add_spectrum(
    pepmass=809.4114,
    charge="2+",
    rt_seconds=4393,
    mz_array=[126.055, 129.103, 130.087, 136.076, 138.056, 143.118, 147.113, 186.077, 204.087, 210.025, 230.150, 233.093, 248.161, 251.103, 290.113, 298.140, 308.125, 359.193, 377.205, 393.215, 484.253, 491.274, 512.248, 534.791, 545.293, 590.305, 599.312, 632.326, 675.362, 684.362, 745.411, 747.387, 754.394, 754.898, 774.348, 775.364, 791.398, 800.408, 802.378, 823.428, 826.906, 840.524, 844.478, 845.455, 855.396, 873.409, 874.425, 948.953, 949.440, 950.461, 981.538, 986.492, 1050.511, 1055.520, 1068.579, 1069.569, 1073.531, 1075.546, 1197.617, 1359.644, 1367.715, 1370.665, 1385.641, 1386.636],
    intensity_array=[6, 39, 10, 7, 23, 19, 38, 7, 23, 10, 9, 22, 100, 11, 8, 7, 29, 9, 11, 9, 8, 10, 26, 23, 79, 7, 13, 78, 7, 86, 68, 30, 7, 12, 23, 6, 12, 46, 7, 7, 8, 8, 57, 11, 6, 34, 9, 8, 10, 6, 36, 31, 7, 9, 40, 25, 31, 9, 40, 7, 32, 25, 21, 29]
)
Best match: unidentified
Observed mass: 1616.808 Da

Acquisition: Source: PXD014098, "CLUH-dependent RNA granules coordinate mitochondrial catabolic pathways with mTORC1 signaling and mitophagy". Sampled organism(s): Mus musculus. Sample conditions: material: primary hepatocytes; genotype: liver-specific Cluh knockout. The protein sample was treated with trypsin for digestion. The measurements used Q Exactive as the mass spectrometer and HCD for fragmentation.